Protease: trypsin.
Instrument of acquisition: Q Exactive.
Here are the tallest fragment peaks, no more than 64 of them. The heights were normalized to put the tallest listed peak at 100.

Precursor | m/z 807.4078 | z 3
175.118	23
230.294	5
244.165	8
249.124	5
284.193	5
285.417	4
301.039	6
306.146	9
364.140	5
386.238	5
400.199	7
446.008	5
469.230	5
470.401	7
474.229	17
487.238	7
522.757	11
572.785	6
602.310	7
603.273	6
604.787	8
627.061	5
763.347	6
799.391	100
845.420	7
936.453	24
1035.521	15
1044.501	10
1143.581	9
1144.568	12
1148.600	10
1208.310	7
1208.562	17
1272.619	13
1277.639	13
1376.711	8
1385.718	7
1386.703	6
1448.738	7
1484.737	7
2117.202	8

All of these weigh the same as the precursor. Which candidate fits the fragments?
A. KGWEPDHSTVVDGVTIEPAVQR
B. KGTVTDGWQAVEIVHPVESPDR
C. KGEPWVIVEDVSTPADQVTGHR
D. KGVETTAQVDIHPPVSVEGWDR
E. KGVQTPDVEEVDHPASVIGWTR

KGTVTDGWQAVEIVHPVESPDR (B). b and y ions with a match: 1 for A, 18 for B, 1 for C, 5 for D and 2 for E.

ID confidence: very high, 99%
Interpreted peaks: 175.118 (y1), 474.229 (y4), 603.273 (y5), 799.391 (y7), 400.199 (y7^2+), 936.453 (y8), 1035.521 (y9), 1148.600 (y10), 1277.639 (y11), 1376.711 (y12), 386.238 (b4), 602.310 (b6), 845.420 (b8), 487.238 (b9^2+), 1044.501 (b10), 522.757 (b10^2+), 1143.581 (b11), 1272.619 (b12)